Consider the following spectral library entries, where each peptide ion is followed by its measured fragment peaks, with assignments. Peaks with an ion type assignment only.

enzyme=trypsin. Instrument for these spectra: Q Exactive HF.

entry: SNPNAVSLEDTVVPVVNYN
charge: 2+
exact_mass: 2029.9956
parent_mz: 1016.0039
ms2:
  - [133.0608, 17, "y1+"]
  - [136.0758, 80, "Y immonium"]
  - [202.0819, 16, "b2+"]
  - [278.1130, 55, "y2-H2O+"]
  - [279.0956, 12, "y2-NH3+"]
  - [283.1391, 100, "internal PNA"]
  - [296.1233, 79, "y2+"]
  - [296.1964, 88, "internal VVP"]
  - [377.1825, 23, "internal VNY"]
  - [382.2055, 47, "internal PNAV"]
  - [393.1405, 11, "y3-NH3+"]
  - [395.2636, 12, "internal VVPV"]
  - [396.1538, 14, "b4-NH3+"]
  - [410.1683, 32, "y3+"]
  - [410.2398, 85, "internal PVVN"]
  - [413.1785, 11, "b4+"]
  - [466.2043, 30, "b5-H2O+"]
  - [467.1891, 24, "b5-NH3+"]
  - [469.2395, 16, "internal PNAVS"]
  - [484.2149, 41, "b5+"]
  - [509.2367, 25, "y4+"]
  - [565.2720, 22, "b6-H2O+"]
  - [566.2612, 24, "b6-NH3+"]
  - [573.3069, 42, "internal PVVNY"]
  - [583.2847, 31, "b6+"]
  - [705.3566, 69, "y6+"]
  - [804.4255, 15, "y7+"]
Certainty: secure

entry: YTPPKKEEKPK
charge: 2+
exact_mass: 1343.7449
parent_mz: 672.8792
ms2:
  - [129.1021, 100, "y1-H2O+"]
  - [130.0860, 15, "y1-NH3+"]
  - [136.0759, 26, "Y immonium"]
  - [147.1125, 19, "y1+"]
  - [226.1548, 51, "y2-H2O+"]
  - [237.1235, 29, "a2+"]
  - [244.1643, 71, "y2+"]
  - [323.2062, 14, "internal PPK"]
  - [372.2606, 15, "y3+"]
  - [451.3023, 15, "internal PPKK"]
  - [492.2989, 10, "y8++"]
  - [501.2942, 10, "y4+"]
  - [540.8245, 30, "y9++"]
  - [612.3339, 17, "y5-H2O+"]
  - [709.3824, 18, "internal PPKKEE"]
  - [740.4321, 21, "y6-H2O+"]
  - [758.4399, 21, "y6+"]
  - [983.5927, 26, "y8+"]
  - [1080.6349, 18, "y9+"]
Certainty: secure

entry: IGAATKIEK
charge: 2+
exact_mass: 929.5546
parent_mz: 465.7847
ms2:
  - [129.1022, 100, "y1-H2O+"]
  - [130.0863, 24, "y1-NH3+"]
  - [143.1178, 6, "a2+"]
  - [147.1126, 36, "y1+"]
  - [171.1125, 23, "b2+"]
  - [242.1497, 6, "b3+"]
  - [258.1426, 6, "y2-H2O+"]
  - [276.1559, 5, "y2+"]
  - [283.1756, 4, "internal ATK-H2O"]
  - [301.1503, 12, "internal GAAT"]
  - [301.1863, 4, "internal ATK"]
  - [343.2331, 12, "internal TKI"]
  - [389.2383, 9, "y3+"]
  - [517.3309, 6, "y4+"]
  - [524.3181, 7, "b6-H2O+"]
  - [542.3301, 14, "b6+"]
  - [689.4208, 6, "y6+"]
  - [760.4455, 7, "y7+"]
  - [817.4763, 32, "y8+"]
Certainty: secure

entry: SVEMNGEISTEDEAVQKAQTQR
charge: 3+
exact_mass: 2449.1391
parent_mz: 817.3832
ms2:
  - [159.1127, 100, "a2+"]
  - [172.0723, 9, "internal NG"]
  - [175.1189, 15, "y1+"]
  - [187.1075, 53, "b2+"]
  - [201.0874, 4, "internal EA"]
  - [229.1187, 5, "internal VE"]
  - [233.0956, 7, "internal EM-CO"]
  - [243.0795, 6, "internal EM-H2O"]
  - [245.0753, 4, "internal ED"]
  - [261.0902, 5, "internal EM"]
  - [298.1403, 5, "b3-H2O+"]
  - [301.1150, 19, "internal NGE"]
  - [303.1762, 5, "y2+"]
  - [316.1138, 5, "internal DEA"]
  - [316.1499, 28, "b3+"]
  - [404.2274, 10, "y3+"]
  - [432.1535, 5, "internal EMNG"]
  - [532.2825, 15, "y4+"]
  - [603.3203, 33, "y5+"]
  - [713.3983, 5, "y6-H2O+"]
  - [731.4178, 20, "y6+"]
  - [752.3643, 5, "y13++"]
  - [795.8890, 12, "y14++"]
  - [841.4579, 5, "y7-H2O+"]
  - [852.4244, 8, "y15++"]
  - [859.4758, 32, "y7+"]
  - [958.5479, 15, "y8+"]
  - [1029.5790, 15, "y9+"]
  - [1158.6099, 9, "y10+"]
  - [1273.6453, 10, "y11+"]
  - [1402.6752, 8, "y12+"]
  - [1503.7498, 5, "y13+"]
  - [1590.7732, 15, "y14+"]
Certainty: secure

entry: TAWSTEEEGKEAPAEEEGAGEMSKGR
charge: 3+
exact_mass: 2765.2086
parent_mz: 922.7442
ms2:
  - [141.1018, 6, "internal AP-CO"]
  - [145.0968, 19, "a2+"]
  - [159.0914, 100, "W immonium"]
  - [169.0965, 7, "internal AP"]
  - [173.0920, 11, "b2+"]
  - [175.1191, 8, "y1+"]
  - [186.1233, 7, "internal GK"]
  - [201.0865, 3, "internal EA"]
  - [231.0971, 6, "internal TE"]
  - [232.1405, 10, "y2+"]
  - [240.1345, 3, "internal APA"]
  - [241.0811, 6, "internal EE-H2O"]
  - [259.0925, 7, "internal EE"]
  - [274.1180, 3, "internal WS"]
  - [297.1555, 4, "internal EGK-H2O"]
  - [298.1389, 12, "internal EAP"]
  - [315.1673, 3, "internal EGK"]
  - [359.1701, 8, "b3+"]
  - [360.2336, 4, "y3+"]
  - [382.6884, 3, "y7++"]
  - [386.2042, 3, "internal GKEA"]
  - [427.1825, 5, "internal PAEE"]
  - [428.1919, 3, "b4-H2O+"]
  - [446.2061, 4, "b4+"]
  - [447.2682, 11, "y4+"]
  - [511.2334, 3, "y10++"]
  - [556.2259, 4, "internal PAEEE"]
  - [578.3063, 13, "y5+"]
  - [707.3494, 4, "y6+"]
  - [724.3237, 6, "y14++"]
  - [764.3710, 26, "y7+"]
  - [835.4069, 9, "y8+"]
  - [892.4256, 34, "y9+"]
  - [1021.4660, 20, "y10+"]
  - [1150.5123, 11, "y11+"]
  - [1204.5304, 4, "y23++"]
  - [1279.5559, 7, "y12+"]
  - [1319.5605, 5, "b12+"]
  - [1350.5924, 5, "y13+"]
  - [1430.6089, 3, "y14-NH3+"]
  - [1447.6487, 28, "y14+"]
  - [1518.6603, 8, "y15+"]
  - [1647.7239, 4, "y16+"]
Certainty: secure